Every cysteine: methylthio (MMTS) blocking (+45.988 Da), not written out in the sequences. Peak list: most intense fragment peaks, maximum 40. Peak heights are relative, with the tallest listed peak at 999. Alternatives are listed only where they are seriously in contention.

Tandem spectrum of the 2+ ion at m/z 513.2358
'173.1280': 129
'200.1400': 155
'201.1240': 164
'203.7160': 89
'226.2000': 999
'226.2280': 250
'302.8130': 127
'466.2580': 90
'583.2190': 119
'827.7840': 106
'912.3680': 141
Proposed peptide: ISIESACEK (prob. 90%)
Precursor error: +0.1 ppm; Cleavages seen: 3 of 8
Fragment assignments:
ion	m/z
a2	173.1280
b2	201.1240
y5	583.2190
y8	912.3680

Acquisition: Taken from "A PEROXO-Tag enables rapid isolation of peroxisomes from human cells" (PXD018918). Organism(s): Homo sapiens. Experimental condition: strain: HEK293T; material: whole-cell lysate; extract: none (whole-cell digest); pool: Control-PEROXO and HA-PEROXO cells combined, high pH fractionated. enzyme=trypsin. MS/MS acquired on Q Exactive HF-X.